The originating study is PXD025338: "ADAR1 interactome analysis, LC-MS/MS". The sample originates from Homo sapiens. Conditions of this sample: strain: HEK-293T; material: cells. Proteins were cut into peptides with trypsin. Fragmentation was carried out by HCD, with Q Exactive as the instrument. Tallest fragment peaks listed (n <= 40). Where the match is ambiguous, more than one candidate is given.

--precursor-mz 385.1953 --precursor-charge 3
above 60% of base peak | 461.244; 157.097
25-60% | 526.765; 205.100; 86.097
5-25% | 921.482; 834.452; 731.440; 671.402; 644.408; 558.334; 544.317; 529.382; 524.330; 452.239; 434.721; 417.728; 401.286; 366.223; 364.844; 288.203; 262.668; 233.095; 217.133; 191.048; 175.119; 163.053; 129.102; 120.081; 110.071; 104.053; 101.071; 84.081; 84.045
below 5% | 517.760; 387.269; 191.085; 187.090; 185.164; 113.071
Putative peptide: TMSCSDKILR, confident, 99%
Elemental formula: C46H84N14O16S2; Calculated monoisotopic mass: 1152.5631 Da; Precursor mass error: +0.8 ppm; Share of listed intensity explained: 68%; Protein match: Double-stranded RNA-specific adenosine deaminase (ADAR, P55265); Position in protein: 1033-1042; Taxon: Homo sapiens; Neutral mass: 1152.564 Da; Order not fixed by the main ion series: none
Peak labels: 175.119: y1+, 288.203: y2+, 401.286: y3+, 529.382: y4+, 644.408: y5+, 731.440: y6+, 366.223: y6++, 834.452: y7+, 417.728: y7++, 921.482: y8+, 461.244: y8++, 526.765: y9++, 233.095: b2+, 452.239: y8-H2O++, 517.760: y9-H2O++, 205.100: a2+, 163.053: internal SC-CO, 191.048: internal SC, 84.081: imm K-NH3, 86.097: imm L/I, 104.053: imm M